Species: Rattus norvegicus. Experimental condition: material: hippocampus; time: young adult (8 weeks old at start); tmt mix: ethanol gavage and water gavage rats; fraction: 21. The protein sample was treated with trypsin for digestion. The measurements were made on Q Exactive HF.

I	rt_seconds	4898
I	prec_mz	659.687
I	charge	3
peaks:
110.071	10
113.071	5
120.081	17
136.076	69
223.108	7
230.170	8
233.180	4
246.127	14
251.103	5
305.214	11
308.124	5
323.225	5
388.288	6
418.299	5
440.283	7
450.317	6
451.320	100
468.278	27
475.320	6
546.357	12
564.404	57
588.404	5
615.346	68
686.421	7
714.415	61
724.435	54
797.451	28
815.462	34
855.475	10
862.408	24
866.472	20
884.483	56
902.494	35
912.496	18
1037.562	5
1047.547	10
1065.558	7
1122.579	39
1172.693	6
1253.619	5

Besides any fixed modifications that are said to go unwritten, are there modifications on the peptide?
Yes, the peptide bears a TMTpro tag on the N-terminus, carbamidomethylation on C9 and a TMTpro tag on K11.

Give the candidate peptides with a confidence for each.
[TMTpro]-YFVTSYGMC[Carbamidomethyl]LK[TMTpro]
P(correct): 99%

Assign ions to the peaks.
y1+ 451.320, y2+ 564.404, y3+ 724.435, y4+ 855.475, y5+ 912.496, b1+ 468.278, b2+ 615.346, b3+ 714.415, b4+ 815.462, b5+ 902.494, b6+ 1065.558, b7+ 1122.579, b8+ 1253.619, b4-H2O+ 797.451, b5-H2O+ 884.483, b6-H2O+ 1047.547, a1+ 440.283, a3+ 686.421, a6+ 1037.562, SY-CO internal 223.108, SY internal 251.103, SYG internal 308.124, F immonium 120.081, Y immonium 136.076, tag ion 305.214

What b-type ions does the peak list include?
b1, b2, b3, b4, b5, b6, b7 and b8.